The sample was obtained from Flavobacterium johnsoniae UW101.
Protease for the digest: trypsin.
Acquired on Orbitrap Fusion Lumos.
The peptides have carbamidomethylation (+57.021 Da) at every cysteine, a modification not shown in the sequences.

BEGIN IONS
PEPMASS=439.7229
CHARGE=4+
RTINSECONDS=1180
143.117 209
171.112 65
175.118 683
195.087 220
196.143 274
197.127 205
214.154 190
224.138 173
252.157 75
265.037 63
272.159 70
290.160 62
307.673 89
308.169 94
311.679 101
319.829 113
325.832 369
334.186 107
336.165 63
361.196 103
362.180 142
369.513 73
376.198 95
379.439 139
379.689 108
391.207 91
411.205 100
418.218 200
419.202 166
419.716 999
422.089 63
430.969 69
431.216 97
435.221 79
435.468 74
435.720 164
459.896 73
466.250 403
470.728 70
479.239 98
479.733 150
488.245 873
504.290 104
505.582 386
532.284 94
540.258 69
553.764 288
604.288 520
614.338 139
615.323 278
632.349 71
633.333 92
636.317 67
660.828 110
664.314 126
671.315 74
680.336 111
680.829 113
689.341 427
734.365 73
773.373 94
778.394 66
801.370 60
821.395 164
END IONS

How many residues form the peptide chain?
Residue count: 15.

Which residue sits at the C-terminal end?
Arginine, written R.

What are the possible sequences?
QLHGLTMHSERPGHR
Confidence: 0.99

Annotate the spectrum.
175.12 [y1], 466.25 [y4], 311.68 [y5^2+], 376.20 [y6^2+], 419.72 [y7^2+], 488.25 [y8^2+], 325.83 [y8^3+], 553.76 [y9^2+], 369.51 [y9^3+], 604.29 [y10^2+], 660.83 [y11^2+], 689.34 [y12^2+], 459.90 [y12^3+], 505.58 [y13^3+], 379.44 [y13^4+], 391.21 [b7^2+], 734.37 [y6-NH3], 821.40 [y7-NH3], 411.21 [y7-NH3^2+], 479.24 [y8-H2O^2+], 479.73 [y8-NH3^2+], 680.34 [y12-H2O^2+], 680.83 [y12-NH3^2+], 224.14 [b2-H2O], 361.20 [b3-H2O], 362.18 [b3-NH3], 418.22 [b4-H2O], 419.20 [b4-NH3], 532.28 [b5-NH3], 632.35 [b6-H2O], 633.33 [b6-NH3], 214.15 [a2], 435.22 [parent-H2O^4+], 435.47 [parent-NH3^4+], 143.12 [int(GL-CO)], 171.11 [int(GL)], 195.09 [int(HG)], 272.16 [int(GLT)], 308.17 [int(LHG)], 379.69 [y13^4+ 13C]